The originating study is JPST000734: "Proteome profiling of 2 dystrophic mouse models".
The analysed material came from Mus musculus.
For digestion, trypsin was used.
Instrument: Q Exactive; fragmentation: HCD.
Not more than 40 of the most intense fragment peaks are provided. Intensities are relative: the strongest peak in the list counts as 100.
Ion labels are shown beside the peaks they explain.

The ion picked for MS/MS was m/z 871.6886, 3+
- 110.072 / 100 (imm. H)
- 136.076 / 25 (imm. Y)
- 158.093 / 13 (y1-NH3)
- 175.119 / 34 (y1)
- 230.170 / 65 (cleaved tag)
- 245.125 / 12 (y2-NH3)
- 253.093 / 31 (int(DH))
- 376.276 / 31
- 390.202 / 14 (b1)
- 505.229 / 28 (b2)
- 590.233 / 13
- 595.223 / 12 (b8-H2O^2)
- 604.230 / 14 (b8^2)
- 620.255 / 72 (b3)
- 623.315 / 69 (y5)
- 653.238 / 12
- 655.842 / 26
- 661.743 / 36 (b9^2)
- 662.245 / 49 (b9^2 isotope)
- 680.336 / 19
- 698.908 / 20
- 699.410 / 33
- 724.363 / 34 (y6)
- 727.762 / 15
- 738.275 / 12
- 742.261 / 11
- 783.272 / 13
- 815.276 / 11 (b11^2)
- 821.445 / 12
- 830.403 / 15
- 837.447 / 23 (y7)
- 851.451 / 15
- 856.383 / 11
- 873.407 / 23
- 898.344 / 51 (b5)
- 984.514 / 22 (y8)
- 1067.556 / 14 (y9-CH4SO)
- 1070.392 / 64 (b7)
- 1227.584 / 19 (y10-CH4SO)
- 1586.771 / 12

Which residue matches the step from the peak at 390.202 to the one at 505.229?
The match is aspartate (D): gap 115.027, residue mass 115.027.

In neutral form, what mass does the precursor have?
Mass (neutral) 2612.044 Da, computed as (m/z − 1.00728) × 3.

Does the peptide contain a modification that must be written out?
Yes. What should be reported: a TMT 6/10/11-plex tag on the N-terminus, carbamidomethylation on C1, carbamidomethylation on C10 and oxidation on M11.

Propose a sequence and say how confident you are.
- (+229.16)-C(+57.02)DDYDGDHDC(+57.02)M(+15.99)FLTPTYSR (confidence 99%)

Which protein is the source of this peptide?
E3 ubiquitin-protein ligase Praja-2 (Pja2, Q80U04), residues 361 to 379.